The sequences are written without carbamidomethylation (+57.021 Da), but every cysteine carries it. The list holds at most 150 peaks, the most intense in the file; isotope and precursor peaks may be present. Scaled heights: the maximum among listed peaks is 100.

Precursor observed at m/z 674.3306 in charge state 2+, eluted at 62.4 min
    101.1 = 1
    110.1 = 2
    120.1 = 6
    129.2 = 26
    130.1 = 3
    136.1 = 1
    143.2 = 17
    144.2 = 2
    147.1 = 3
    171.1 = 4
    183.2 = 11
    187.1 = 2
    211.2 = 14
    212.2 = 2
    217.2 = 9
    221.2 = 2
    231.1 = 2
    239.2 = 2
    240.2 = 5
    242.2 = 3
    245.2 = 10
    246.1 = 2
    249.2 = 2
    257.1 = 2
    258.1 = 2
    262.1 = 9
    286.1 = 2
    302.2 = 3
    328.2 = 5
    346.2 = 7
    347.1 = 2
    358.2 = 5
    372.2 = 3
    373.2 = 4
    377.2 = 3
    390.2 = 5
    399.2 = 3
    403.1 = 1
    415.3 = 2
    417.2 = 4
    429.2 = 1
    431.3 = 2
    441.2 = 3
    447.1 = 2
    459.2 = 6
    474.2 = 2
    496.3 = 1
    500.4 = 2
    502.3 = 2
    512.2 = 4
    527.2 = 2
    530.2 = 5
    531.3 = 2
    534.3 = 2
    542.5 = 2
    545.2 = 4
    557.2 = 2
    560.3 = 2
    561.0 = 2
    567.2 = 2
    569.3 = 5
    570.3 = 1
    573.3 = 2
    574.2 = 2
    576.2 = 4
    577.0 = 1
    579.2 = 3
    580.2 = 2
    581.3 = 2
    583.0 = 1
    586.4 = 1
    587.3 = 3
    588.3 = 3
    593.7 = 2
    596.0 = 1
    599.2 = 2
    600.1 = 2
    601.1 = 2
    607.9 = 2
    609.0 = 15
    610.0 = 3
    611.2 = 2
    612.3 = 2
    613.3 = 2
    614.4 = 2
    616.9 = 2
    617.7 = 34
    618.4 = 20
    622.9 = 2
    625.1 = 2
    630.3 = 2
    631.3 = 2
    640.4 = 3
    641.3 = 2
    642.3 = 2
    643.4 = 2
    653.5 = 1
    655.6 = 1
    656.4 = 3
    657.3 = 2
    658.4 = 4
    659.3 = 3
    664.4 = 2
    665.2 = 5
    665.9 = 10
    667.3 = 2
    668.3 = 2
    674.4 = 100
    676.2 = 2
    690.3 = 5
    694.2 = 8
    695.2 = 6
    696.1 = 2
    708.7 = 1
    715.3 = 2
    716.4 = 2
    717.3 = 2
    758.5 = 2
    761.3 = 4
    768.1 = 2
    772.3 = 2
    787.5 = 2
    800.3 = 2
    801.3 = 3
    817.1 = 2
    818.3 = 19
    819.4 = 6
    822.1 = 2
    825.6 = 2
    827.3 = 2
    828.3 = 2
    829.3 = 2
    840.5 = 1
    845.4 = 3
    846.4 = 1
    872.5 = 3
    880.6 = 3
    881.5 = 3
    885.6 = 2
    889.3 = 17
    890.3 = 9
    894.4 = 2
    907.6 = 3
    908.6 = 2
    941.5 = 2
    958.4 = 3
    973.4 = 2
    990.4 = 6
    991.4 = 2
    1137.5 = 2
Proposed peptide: LPFTAGANGEQKD - 0.99
Mods: none
Share of listed intensity explained: 33%
Observed mass: 1346.647 Da
Order taken from the database: G9-E10, K12-D13
Fragment matches: 617.7 = y12++ | 818.3 = y8 | 889.3 = y9 | 609.0 = y12-H2O++ | 211.2 = b2 | 183.2 = a2 | 890.3 = y9 iso1 | 262.1 = y2 | 990.4 = y10 | 120.1 = immonium F | 459.2 = b4 | 819.4 = y8 iso1 | 358.2 = b3 | 665.2 = p-H2O++ | 390.2 = y3 | 690.3 = y6 | 530.2 = b5 | 373.2 = y3-NH3 | 576.2 = y5 | 512.2 = b5-H2O | 658.4 = b7 | 761.3 = y7 | 958.4 = b10 | 587.3 = b6 | 640.4 = b7-H2O | 441.2 = b4-H2O | 991.4 = y10 iso1 | 772.3 = b8 | 973.4 = y10-NH3 | 431.3 = a4 | 1137.5 = y11 | 800.3 = y8-H2O | 531.3 = b5 iso1

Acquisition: For digestion, trypsin was used. Fragmentation = HCD. Fragments were measured at unit resolution, so match them within 0.5 m/z.